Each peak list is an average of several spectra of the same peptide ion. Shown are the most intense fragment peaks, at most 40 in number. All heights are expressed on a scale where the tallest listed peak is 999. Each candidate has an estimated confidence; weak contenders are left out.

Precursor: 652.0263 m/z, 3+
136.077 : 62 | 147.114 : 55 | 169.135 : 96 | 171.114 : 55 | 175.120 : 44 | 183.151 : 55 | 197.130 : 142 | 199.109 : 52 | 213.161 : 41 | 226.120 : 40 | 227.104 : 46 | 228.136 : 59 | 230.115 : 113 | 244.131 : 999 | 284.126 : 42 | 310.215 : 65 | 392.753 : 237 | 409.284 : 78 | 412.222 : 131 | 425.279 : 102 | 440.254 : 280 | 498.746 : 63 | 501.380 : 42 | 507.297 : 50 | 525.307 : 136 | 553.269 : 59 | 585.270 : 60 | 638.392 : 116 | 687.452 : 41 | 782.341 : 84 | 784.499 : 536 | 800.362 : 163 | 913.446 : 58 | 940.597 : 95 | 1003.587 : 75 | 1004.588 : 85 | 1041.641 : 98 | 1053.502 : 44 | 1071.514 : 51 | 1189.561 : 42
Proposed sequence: TPEWASQITGVPADKIIK
Assignment confidence: 0.99
Chemical formula: C89H144N22O27; Residues the ladder does not order: T1-P2, E3-A5, S6-Q7, A13-D14, K15-I17
Assigned peaks: 147.11 [y(1)], 171.11 [a(2)], 199.11 [b(2)], 284.13 [internal-PAD], 392.75 [y(7) 2+], 412.22 [internal-PADK], 501.38 [y(4)], 525.31 [internal-PADKI], 585.27 [b(5)], 638.39 [internal-PADKII], 687.45 [y(6)], 784.50 [y(7)], 800.36 [b(7)], 913.45 [b(8)], 940.60 [y(9)], 1041.64 [y(10)], 1053.50 [b(10)-H2O], 1071.51 [b(10)]

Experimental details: The sample analysed here came from Escherichia coli. Spectra were acquired by HCD fragmentation.